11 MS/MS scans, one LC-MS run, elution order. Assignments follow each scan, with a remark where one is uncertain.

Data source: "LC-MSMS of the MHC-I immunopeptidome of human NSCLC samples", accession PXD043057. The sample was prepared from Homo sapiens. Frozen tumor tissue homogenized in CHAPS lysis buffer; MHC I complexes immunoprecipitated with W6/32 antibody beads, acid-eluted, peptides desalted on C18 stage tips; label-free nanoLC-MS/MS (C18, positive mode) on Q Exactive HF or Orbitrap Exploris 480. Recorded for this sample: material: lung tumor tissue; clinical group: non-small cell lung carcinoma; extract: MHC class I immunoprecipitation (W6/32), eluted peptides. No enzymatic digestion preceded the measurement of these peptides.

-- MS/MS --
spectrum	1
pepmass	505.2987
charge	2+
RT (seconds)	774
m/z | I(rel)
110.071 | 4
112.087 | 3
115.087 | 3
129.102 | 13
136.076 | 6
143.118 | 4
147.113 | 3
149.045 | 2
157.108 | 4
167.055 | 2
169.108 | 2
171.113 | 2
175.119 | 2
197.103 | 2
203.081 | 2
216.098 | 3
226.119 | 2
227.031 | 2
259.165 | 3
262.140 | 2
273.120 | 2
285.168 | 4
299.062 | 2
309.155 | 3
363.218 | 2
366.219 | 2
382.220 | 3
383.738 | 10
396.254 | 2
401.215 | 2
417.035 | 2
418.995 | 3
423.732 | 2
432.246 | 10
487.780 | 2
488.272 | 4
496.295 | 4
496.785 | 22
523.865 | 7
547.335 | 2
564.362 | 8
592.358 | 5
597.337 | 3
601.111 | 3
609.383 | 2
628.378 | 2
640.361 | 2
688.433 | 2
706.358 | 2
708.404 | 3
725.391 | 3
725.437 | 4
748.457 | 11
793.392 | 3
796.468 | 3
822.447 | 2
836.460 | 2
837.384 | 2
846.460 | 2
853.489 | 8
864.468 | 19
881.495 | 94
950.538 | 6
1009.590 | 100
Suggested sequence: RGAPPIRDK
How sure: near certain
Annotated peaks: 112.087 Imm-R-NH3 | 129.102 y1-H2O | 147.113 y1 | 197.103 b2-NH3 | 226.119 internal GAP | 262.140 y2 | 285.168 b3 | 363.218 y6²⁺ | 366.219 b7-NH3²⁺ | 382.220 b4 | 401.215 y3-NH3 | 423.732 b8-NH3²⁺ | 432.246 b8²⁺ | 496.295 prec-H2O²⁺ | 496.785 prec-NH3²⁺ | 564.362 a6 | 592.358 b6 | 628.378 y5 | 708.404 y6-NH3 | 725.437 y6 | 748.457 b7 | 796.468 y7 | 836.460 y8-NH3 | 846.460 b8-NH3 | 853.489 y8 | 1009.590 prec

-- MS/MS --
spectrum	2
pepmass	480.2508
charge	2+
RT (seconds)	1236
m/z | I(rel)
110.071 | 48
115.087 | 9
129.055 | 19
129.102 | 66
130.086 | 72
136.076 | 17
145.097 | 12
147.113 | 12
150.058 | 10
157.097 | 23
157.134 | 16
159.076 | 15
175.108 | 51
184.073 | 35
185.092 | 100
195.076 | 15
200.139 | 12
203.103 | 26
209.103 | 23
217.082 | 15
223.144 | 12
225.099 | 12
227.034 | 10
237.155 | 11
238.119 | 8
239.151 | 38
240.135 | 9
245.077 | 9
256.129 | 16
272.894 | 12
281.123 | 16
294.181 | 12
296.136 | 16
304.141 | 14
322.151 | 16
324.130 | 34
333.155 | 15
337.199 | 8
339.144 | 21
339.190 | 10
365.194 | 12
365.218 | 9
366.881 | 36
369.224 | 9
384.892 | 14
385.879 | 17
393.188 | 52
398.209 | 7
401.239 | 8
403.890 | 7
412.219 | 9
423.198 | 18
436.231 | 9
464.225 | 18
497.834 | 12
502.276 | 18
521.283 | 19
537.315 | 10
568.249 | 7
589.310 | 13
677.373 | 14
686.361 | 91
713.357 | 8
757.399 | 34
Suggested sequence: TTAPSHAKF
How sure: near certain
Annotated peaks: 110.071 Imm-H | 175.108 a2 | 185.092 b2-H2O | 203.103 b2 | 256.129 b3-H2O | 294.181 y2 | 296.136 internal SHA | 304.141 internal PSH-H2O | 322.151 internal PSH | 337.199 internal HAK | 365.218 y3 | 393.188 internal APSH | 502.276 y4 | 521.283 internal PSHAK | 589.310 y5 | 686.361 y6 | 757.399 y7

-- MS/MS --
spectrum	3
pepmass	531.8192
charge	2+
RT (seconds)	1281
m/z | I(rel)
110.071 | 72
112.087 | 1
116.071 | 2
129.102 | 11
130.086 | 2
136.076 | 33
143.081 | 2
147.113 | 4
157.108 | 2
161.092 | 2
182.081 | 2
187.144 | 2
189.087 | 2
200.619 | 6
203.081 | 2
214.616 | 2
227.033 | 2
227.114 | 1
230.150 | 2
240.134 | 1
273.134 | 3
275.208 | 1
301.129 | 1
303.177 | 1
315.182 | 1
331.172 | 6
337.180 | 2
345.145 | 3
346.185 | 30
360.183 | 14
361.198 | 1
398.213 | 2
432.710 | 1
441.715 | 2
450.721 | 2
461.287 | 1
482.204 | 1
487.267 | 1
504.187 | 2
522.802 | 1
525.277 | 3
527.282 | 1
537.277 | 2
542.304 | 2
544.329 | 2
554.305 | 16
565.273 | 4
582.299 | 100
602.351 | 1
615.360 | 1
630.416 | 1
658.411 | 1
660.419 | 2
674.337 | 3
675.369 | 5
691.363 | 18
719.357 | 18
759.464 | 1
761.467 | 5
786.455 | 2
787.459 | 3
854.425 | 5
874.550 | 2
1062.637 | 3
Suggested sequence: STITKAWKK
How sure: very likely
Annotated peaks: 129.102 y1-H2O | 130.086 y1-NH3 | 147.113 y1 | 161.092 a2 | 189.087 b2 | 275.208 y2 | 461.287 y3 | 602.351 b6 | 660.419 y5 | 761.467 y6 | 874.550 y7 | 1062.637 prec
Probably co-isolated: RSSPPGHYY [z=2] - 182.081 y1 | 331.172 b3 | 345.145 y2 | 482.204 y3 | 525.277 b5 | 582.299 b6 | 719.357 b7

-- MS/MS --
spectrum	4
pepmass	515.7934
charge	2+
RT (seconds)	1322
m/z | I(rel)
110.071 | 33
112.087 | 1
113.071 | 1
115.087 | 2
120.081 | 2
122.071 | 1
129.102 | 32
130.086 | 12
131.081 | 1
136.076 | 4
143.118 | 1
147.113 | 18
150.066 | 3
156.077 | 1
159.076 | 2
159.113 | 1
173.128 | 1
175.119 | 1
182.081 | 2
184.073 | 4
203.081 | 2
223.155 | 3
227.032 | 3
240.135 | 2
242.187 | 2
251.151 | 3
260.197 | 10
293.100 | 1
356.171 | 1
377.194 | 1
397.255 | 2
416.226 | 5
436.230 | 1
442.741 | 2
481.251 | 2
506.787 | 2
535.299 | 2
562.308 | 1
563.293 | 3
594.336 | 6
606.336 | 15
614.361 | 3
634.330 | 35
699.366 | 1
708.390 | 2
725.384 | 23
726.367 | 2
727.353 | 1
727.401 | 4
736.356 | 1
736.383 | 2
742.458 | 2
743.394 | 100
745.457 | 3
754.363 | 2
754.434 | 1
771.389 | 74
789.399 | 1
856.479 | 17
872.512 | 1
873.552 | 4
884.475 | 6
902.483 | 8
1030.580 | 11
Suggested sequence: GTTRFAHLK
How sure: near certain
Annotated peaks: 110.071 Imm-H | 112.087 Imm-R-NH3 | 120.081 Imm-F | 129.102 y1-H2O | 130.086 y1-NH3 | 131.081 a2 | 147.113 y1 | 159.076 b2 | 223.155 internal HL-CO | 242.187 y2-H2O | 251.151 internal HL | 260.197 y2 | 356.171 internal FAH | 377.194 b7-H2O²⁺ | 397.255 y3 | 416.226 b4 | 442.741 b8²⁺ | 506.787 prec-H2O²⁺ | 535.299 a5 | 563.293 b5 | 606.336 a6 | 634.330 b6 | 743.394 a7 | 754.363 b7-NH3 | 754.434 y6-NH3 | 771.389 b7 | 856.479 a8 | 872.512 y7 | 884.475 b8 | 1030.580 prec

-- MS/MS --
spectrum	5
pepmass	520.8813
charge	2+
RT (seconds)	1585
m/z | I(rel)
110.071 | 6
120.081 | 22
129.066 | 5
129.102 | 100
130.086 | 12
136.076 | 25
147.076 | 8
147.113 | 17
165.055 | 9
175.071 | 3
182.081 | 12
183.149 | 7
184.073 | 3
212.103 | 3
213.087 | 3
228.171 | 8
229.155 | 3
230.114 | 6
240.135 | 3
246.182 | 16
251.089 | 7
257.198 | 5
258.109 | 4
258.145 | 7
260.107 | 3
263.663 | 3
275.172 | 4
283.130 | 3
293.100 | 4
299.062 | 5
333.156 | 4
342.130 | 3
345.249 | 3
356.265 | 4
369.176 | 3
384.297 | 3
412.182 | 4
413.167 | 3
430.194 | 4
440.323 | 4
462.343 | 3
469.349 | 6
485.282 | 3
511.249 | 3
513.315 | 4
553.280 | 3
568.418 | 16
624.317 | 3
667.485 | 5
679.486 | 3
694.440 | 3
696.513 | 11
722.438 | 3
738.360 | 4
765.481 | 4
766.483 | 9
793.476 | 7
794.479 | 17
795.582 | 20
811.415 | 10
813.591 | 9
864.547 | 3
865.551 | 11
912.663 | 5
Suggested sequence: no peptide assigned

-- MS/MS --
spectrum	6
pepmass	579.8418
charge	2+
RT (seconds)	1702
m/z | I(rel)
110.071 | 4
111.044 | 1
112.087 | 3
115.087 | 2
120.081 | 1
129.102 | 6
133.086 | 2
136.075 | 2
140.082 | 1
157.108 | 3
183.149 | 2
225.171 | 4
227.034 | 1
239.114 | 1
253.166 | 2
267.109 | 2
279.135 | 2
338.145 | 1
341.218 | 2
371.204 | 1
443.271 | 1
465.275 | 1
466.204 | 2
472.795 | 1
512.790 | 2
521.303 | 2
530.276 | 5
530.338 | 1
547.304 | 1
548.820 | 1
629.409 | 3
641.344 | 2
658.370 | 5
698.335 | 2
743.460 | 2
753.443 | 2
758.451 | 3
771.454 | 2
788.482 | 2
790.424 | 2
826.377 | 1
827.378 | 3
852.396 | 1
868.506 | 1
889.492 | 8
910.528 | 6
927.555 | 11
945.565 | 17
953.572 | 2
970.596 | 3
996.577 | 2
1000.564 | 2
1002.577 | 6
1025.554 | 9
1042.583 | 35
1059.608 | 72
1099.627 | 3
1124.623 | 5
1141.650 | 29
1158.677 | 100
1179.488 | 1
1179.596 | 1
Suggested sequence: RIMEKIRNV
How sure: very likely
Annotated peaks: 112.087 Imm-R-NH3 | 253.166 b2-NH3 | 371.204 y3-NH3 | 512.790 b8-NH3²⁺ | 521.303 b8²⁺ | 530.276 b4 | 629.409 y5 | 641.344 b5-NH3 | 658.370 b5 | 743.460 a6 | 753.443 b6-H2O | 758.451 y6 | 771.454 b6 | 889.492 y7 | 910.528 b7-NH3 | 927.555 b7 | 1002.577 y8 | 1158.677 prec

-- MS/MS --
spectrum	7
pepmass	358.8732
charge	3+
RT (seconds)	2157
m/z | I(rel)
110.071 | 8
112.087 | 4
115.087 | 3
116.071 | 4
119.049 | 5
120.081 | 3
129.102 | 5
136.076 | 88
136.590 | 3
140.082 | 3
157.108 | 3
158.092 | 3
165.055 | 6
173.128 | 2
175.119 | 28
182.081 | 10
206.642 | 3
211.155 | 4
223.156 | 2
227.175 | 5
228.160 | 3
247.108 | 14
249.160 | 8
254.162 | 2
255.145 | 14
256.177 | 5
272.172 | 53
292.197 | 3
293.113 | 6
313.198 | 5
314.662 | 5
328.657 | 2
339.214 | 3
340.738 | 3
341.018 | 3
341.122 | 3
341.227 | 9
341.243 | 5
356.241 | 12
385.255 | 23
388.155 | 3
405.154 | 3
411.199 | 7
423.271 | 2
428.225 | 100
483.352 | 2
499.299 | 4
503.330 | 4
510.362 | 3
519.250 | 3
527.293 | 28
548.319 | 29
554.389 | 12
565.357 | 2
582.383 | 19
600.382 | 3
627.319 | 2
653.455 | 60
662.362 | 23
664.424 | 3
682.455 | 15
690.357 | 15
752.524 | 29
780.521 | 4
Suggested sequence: RVGDVYIPR
How sure: near certain
Annotated peaks: 112.087 Imm-R-NH3 | 120.081 b2-NH3²⁺ | 136.076 Imm-Y | 136.590 y2²⁺ | 157.108 y1-H2O | 158.092 y1-NH3 | 175.119 y1 | 254.162 y2-H2O | 255.145 y2-NH3 | 256.177 b2 | 272.172 y2 | 313.198 b3 | 385.255 y3 | 411.199 b4-NH3 | 428.225 b4 | 499.299 a5 | 527.293 b5 | 548.319 y4 | 662.362 a6 | 690.357 b6

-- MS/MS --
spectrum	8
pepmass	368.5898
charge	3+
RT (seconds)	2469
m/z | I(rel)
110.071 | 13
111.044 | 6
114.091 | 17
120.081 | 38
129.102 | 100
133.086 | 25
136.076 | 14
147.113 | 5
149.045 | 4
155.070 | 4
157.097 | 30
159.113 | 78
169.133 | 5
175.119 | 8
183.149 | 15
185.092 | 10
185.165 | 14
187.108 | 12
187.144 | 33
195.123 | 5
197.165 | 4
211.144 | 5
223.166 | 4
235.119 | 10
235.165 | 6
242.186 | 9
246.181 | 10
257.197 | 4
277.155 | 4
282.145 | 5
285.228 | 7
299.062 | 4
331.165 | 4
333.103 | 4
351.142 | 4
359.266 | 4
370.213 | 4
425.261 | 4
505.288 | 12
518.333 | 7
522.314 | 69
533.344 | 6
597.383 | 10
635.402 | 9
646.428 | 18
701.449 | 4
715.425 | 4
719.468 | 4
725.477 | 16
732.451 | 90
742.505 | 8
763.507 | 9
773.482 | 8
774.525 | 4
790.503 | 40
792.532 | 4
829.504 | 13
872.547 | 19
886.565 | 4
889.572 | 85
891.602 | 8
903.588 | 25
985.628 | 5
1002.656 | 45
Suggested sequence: VIKKYLLKV
How sure: toss-up
Other contenders: KLVKYLLVK - long shot
Annotated peaks for the first candidate: 136.076 Imm-Y | 185.165 a2 | 246.181 y2 | 359.266 y3 | 763.507 y6 | 891.602 y7

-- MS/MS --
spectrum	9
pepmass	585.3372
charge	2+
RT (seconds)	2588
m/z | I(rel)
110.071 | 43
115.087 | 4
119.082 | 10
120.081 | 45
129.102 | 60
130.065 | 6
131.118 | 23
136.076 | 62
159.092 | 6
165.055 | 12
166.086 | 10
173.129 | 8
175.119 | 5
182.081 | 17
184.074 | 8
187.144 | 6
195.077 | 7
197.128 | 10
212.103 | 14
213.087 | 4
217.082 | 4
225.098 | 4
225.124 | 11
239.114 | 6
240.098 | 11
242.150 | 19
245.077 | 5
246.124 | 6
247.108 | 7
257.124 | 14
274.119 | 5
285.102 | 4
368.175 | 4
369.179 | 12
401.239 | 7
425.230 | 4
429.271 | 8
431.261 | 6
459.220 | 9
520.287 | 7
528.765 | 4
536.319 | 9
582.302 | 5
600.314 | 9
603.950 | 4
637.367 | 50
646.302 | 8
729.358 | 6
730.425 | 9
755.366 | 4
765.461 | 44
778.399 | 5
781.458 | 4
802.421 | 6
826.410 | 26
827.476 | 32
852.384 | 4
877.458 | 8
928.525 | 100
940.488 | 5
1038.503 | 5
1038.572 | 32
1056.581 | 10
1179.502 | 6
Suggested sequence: IQYKTLRTF
How sure: near certain
Annotated peaks: 120.081 Imm-F | 136.076 Imm-Y | 166.086 y1 | 225.124 b2-NH3 | 242.150 b2 | 520.287 y8-NH3²⁺ | 536.319 y4 | 637.367 y5 | 765.461 y6 | 928.525 y7 | 1038.572 y8-H2O | 1056.581 y8

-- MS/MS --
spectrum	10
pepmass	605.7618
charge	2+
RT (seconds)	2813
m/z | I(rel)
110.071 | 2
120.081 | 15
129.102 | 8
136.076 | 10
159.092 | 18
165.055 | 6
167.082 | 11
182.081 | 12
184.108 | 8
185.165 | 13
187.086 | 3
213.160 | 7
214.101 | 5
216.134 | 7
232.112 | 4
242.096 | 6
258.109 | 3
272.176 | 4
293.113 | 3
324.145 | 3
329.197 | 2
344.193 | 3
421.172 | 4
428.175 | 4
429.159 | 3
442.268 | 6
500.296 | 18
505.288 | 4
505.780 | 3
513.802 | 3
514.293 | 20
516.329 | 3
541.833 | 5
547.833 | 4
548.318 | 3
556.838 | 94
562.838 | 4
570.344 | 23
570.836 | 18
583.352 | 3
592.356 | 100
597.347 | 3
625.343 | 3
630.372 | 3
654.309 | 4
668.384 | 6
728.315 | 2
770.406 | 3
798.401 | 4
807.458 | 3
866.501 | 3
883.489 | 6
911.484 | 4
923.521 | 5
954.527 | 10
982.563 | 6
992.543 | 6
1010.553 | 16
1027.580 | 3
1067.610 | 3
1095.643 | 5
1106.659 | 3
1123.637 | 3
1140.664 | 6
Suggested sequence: FQWHEAETY
How sure: very likely
Annotated peaks: 110.071 Imm-H | 120.081 Imm-F | 136.076 Imm-Y | 159.092 Imm-W | 182.081 y1 | 728.315 b5

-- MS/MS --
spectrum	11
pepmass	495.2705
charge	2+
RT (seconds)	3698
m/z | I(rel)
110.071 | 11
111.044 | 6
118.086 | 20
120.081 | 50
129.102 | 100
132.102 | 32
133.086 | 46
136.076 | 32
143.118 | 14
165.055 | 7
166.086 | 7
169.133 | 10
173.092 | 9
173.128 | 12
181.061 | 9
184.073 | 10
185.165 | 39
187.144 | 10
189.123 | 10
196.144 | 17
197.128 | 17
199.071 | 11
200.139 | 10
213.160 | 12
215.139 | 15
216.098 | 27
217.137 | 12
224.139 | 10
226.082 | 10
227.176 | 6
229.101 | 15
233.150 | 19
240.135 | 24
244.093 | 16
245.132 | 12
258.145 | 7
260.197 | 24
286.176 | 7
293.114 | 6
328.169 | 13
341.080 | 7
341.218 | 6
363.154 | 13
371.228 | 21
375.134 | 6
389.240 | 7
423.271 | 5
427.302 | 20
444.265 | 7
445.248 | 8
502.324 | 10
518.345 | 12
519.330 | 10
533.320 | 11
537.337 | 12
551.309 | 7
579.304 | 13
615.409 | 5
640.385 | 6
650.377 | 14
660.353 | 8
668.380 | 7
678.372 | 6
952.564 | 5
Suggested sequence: NEMLLEKL
How sure: near certain
Annotated peaks: 132.102 y1 | 216.098 a2 | 226.082 b2-H2O | 244.093 b2 | 260.197 y2 | 371.228 y3-H2O | 375.134 b3 | 389.240 y3 | 502.324 y4 | 615.409 y5